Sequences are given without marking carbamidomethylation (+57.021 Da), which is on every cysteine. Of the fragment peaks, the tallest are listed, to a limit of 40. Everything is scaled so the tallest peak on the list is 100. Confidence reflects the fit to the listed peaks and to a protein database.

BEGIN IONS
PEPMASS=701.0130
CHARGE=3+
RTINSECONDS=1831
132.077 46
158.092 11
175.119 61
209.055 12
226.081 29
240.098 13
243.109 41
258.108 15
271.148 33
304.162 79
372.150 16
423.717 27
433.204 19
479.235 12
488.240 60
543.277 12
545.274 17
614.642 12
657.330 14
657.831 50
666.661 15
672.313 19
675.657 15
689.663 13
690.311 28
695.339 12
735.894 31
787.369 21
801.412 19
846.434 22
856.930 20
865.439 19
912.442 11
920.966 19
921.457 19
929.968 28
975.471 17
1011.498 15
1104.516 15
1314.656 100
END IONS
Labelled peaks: 175.119 [y1], 304.162 [y2], 433.204 [y3], 690.311 [y5], 846.434 [y6], 423.717 [y6^2], 975.471 [y7], 488.240 [y7^2], 1104.516 [y8], 1314.656 [y10], 657.831 [y10^2], 735.894 [y11^2], 801.412 [y12^2], 865.439 [y13^2], 929.968 [y14^2], 243.109 [b2], 372.150 [b3], 787.369 [b6], 158.092 [y1-17], 479.235 [y7-18^2], 856.930 [y13-17^2], 920.966 [y14-18^2], 921.457 [y14-17^2], 226.081 [b2-17], 695.339 [precursor-17^3], 240.098 [int. QE-18], 258.108 [int. QE], 543.277 [int. EEK[+28.0313]Q], 545.274 [int. EQMK[+28.0313]]
Putative IDs:
1. NQEQMK[+28.0313]PLEEK[+28.0313]QEEER: 0.90
Formula: C87H145N25O33S
Monoisotopic mass: 2100.0157 Da
Error: +0.7 ppm
Intensity explained: 80%
Bonds covered: 12 of 15
Taxon: Mus musculus
Precursor neutral mass: 2100.017 Da

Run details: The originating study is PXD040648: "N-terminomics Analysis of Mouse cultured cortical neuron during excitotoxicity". Organism(s): Mus musculus. Experimental condition: strain: C57BL/6; material: primary cortical neurons (embryonic, 7 days in vitro); medium: neurobasal medium with B27; extract: N-terminal peptide enrichment (TAILS); fraction: fraction 2. Protein digestion was performed with trypsin. The instrument was LTQ Orbitrap, and the fragmentation method was HCD.